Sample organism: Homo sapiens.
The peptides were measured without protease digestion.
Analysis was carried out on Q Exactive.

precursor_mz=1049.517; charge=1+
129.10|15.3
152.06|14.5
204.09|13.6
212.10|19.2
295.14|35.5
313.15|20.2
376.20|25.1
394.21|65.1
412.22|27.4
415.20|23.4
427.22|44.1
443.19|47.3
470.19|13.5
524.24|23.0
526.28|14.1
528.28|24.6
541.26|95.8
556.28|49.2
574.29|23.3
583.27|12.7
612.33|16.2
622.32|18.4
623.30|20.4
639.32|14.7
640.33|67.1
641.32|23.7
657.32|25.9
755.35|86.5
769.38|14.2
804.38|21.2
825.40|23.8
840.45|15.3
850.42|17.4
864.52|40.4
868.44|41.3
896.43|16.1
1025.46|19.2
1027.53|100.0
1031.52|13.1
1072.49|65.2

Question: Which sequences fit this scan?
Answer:
  NPTVEVDLY - 0.99

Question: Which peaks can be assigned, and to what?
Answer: 212.10 (b2+) | 313.15 (b3+) | 394.21 (b4-H2O+) | 412.22 (b4+) | 524.24 (b5-NH3+) | 526.28 (internal PTVEV) | 541.26 (b5+) | 612.33 (a6+) | 622.32 (b6-H2O+) | 623.30 (b6-NH3+) | 640.33 (b6+) | 641.32 (internal PTVEVD) | 755.35 (b7+) | 840.45 (a8+) | 850.42 (b8-H2O+) | 868.44 (b8+) | 1031.52 (prec-H2O+)

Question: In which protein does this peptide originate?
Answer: Gamma-enolase (ENO2, P09104), residues 17 to 25.

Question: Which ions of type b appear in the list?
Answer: b2, b3, b4, b5, b6, b7 and b8.

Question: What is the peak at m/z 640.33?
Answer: You are looking at b6+ at m/z 640.33, which corresponds to the first 6 residues (NPTVEV), charge 1+.